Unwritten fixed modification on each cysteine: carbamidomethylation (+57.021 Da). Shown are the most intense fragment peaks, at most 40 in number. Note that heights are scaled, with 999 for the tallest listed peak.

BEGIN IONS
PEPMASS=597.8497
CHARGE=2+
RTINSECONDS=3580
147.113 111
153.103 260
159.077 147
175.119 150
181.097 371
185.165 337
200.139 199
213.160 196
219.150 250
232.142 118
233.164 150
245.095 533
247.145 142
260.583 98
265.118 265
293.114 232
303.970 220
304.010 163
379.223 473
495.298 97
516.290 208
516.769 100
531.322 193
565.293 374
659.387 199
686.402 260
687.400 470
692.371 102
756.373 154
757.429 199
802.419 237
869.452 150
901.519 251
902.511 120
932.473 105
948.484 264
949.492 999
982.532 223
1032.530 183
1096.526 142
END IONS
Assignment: LVLLNM[+15.9949]PGPPK (confidence 90%)
PTMs: oxidation on M6
Calculated mass: 1193.6842 Da
Matched intensity: 15%
Cleavages seen: 5 of 10
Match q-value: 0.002
Observed mass: 1193.685 Da
Ion assignments: y1 (147.113); y5 (495.298); y7 (756.373); y8 (869.452); y9 (982.532); b2 (213.160); y7-64 (692.371); a2 (185.165)

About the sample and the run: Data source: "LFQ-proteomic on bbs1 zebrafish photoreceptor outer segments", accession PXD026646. The analysed material came from Danio rerio. The sample: material: photoreceptor outer segments (retina); genotype: bbs1 knockout; time: adult, 5 months; extract: sucrose gradient enriched outer segments. enzyme=trypsin. Data were collected with HCD fragmentation on Q Exactive HF.